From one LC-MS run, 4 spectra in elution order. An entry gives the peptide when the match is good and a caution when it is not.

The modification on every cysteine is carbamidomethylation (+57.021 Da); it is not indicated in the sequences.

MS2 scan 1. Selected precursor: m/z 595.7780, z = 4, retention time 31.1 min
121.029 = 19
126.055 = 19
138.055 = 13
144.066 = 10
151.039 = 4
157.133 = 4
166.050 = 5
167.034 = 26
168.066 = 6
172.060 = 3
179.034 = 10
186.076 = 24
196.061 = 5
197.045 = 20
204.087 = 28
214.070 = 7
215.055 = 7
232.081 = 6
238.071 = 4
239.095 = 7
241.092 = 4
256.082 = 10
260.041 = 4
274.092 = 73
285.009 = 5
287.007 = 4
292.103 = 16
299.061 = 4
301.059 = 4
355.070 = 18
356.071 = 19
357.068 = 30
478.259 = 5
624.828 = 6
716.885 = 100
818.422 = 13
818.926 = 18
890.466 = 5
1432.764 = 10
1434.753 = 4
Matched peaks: -
Candidate: no confident match

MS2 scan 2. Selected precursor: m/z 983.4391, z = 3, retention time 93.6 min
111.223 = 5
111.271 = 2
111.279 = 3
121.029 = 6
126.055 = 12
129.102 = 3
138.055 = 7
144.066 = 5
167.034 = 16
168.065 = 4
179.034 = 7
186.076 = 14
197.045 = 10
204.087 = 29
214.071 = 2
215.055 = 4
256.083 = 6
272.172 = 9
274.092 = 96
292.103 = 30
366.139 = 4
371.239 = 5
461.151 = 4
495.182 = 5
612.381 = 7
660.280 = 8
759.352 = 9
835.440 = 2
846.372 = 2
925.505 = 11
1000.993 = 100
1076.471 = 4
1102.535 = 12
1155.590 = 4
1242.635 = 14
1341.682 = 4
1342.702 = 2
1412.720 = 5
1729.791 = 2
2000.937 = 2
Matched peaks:
m/z 272.172: y2 +PR
m/z 371.239: y3 +V
m/z 612.381: y6 +AAV
m/z 925.505: y9 +PTD
m/z 1155.590: y11 +TE
m/z 1242.635: y12 +S
m/z 1341.682: y13 +V
m/z 1412.720: y14 +A
m/z 835.440: y16++ +EK
m/z 461.151: b4
m/z 660.280: b6 +KA
m/z 759.352: b7 +V
m/z 846.372: b8 +S
m/z 1076.471: b10 +TE
m/z 1729.791: b17
m/z 138.055: ox HexNAc fragment
m/z 144.066: ox HexNAc fragment
m/z 168.065: ox HexNAc-2H2O
m/z 186.076: ox HexNAc-H2O
m/z 204.087: ox HexNAc
m/z 274.092: ox NeuAc-H2O
m/z 292.103: ox NeuAc
m/z 366.139: ox HexHexNAc
m/z 1000.993: Y0++
m/z 1102.535: Y1++
Candidate: DTDEKAVSTEPTDAAVVPR plus O-linked sugar of composition HexNAc1Hex1NeuAc2 (+947.323 Da), site not determined (0.90)

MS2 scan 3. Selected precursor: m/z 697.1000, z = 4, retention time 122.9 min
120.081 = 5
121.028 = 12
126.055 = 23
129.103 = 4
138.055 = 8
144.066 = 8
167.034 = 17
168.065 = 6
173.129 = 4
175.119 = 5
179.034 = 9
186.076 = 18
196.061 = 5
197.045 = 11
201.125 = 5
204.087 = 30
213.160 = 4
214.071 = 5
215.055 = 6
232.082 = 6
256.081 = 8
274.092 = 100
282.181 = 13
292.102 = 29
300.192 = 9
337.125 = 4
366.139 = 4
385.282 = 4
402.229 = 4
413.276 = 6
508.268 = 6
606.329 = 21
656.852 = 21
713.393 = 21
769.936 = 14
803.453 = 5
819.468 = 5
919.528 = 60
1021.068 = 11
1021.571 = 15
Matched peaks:
m/z 175.119: y1 +R
m/z 803.453: y7
m/z 402.229: y7++
m/z 508.268: y9++ +PD
m/z 606.329: y11++ +PV
m/z 656.852: y12++ +T
m/z 713.393: y13++ +I
m/z 769.936: y14++ +L
m/z 819.468: y15++ +V
m/z 201.125: b2 +LS
m/z 300.192: b3 +V
m/z 413.276: b4 +L
m/z 282.181: b3-H2O
m/z 173.129: a2
m/z 385.282: a4
m/z 138.055: ox HexNAc fragment
m/z 144.066: ox HexNAc fragment
m/z 168.065: ox HexNAc-2H2O
m/z 186.076: ox HexNAc-H2O
m/z 204.087: ox HexNAc
m/z 274.092: ox NeuAc-H2O
m/z 292.102: ox NeuAc
m/z 366.139: ox HexHexNAc
m/z 919.528: Y0++
m/z 1021.068: Y1++
m/z 213.160: internal-VL
m/z 1021.571: Y1++ M+1
Candidate: LSVLITPVPDTQAATRR and O-linked sugar of composition HexNAc1Hex1NeuAc2 (+947.323 Da), position not fixed by the fragments (0.90)

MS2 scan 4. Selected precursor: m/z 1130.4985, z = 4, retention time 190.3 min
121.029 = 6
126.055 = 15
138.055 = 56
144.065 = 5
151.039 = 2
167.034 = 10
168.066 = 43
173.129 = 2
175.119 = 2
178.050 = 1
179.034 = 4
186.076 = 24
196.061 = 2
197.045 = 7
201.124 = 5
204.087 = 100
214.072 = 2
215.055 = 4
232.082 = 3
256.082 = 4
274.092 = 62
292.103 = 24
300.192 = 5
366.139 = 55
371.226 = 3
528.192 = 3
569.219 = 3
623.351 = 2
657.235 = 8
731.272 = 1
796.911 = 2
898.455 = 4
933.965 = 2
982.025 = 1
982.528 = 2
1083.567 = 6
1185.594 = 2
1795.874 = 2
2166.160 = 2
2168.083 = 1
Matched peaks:
m/z 175.119: y1 +R
m/z 623.351: y5
m/z 796.911: y15++
m/z 201.124: b2 +TV
m/z 300.192: b3 +V
m/z 371.226: b4 +A
m/z 173.129: a2
m/z 138.055: ox HexNAc fragment
m/z 144.065: ox HexNAc fragment
m/z 168.066: ox HexNAc-2H2O
m/z 186.076: ox HexNAc-H2O
m/z 204.087: ox HexNAc
m/z 366.139: ox HexHexNAc
m/z 528.192: ox Hex2HexNAc
m/z 982.025: Y0++
m/z 1083.567: Y1++
m/z 982.528: Y0++ M+1
Candidate: TVVAPSTEGGLNLTSTFLR plus an N-glycan near 2556 Da; its composition is open (0.90)

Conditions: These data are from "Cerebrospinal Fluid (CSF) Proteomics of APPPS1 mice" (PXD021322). organism=Mus musculus. 5 µL CSF denatured in urea/thiourea, reduced with DTT, alkylated with IAA, digested with LysC and trypsin, desalted on C18 StageTips; label-free 270 min nanoLC on 50 cm PepMap C18, Q Exactive top-10 DDA, two technical replicates. Experimental condition: material: cerebrospinal fluid; time: adult. Proteins were digested with trypsin. Mass spectrometer Q Exactive, fragmentation HCD.